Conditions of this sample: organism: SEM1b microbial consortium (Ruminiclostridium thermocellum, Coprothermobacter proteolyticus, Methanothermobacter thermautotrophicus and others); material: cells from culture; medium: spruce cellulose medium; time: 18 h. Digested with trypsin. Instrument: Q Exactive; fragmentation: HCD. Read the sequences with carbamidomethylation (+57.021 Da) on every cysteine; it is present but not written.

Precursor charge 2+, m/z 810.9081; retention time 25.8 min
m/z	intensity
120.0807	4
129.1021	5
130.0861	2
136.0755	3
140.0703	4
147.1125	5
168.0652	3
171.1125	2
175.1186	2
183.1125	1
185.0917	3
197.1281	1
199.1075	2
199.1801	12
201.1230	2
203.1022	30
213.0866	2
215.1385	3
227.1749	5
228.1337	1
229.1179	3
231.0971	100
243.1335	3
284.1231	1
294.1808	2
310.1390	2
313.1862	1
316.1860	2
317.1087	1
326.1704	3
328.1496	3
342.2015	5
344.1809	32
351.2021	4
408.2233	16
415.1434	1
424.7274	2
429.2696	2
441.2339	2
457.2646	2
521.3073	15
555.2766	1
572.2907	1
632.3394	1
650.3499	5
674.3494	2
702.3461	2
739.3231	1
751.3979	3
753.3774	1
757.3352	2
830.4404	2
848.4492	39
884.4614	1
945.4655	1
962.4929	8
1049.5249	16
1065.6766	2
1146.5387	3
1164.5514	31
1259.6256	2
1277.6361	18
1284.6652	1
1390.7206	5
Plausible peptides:
- TEILDSNPTEIGGFK (confidence 99%)
Mods: none
Molecular formula: C71H113N17O26
Calculated monoisotopic mass: 1619.8043 Da
Bond coverage: 13 of 14
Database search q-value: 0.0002
Protein: Peptide chain release factor 1 (prfA, A3DIL4)
Residues: 145-159
Taxon: Acetivibrio thermocellus
Observed mass: 1619.802 Da
Annotation:
147.1125,y1
294.1808,y2
351.2021,y3
408.2233,y4
521.3073,y5
650.3499,y6
751.3979,y7
848.4492,y8
424.7274,y8++
962.4929,y9
1049.5249,y10
1164.5514,y11
1277.6361,y12
1390.7206,y13
231.0971,b2
344.1809,b3
457.2646,b4
572.2907,b5
129.1021,y1-H2O
130.0861,y1-NH3
632.3394,y6-H2O
830.4404,y8-H2O
945.4655,y9-NH3
1146.5387,y11-H2O
1259.6256,y12-H2O
213.0866,b2-H2O
326.1704,b3-H2O
203.1022,a2
316.1860,a3
429.2696,a4
171.1125,internal IG
199.1075,internal PT
199.1801,internal IL-CO
201.1230,internal LD-CO
215.1385,internal EI-CO
227.1749,internal IL
228.1337,internal IGG
229.1179,internal LD
243.1335,internal EI
310.1390,internal PTE-H2O
317.1087,internal DSN
328.1496,internal PTE
342.2015,internal ILD
441.2339,internal PTEI
555.2766,internal PTEIGG
120.0807,imm. F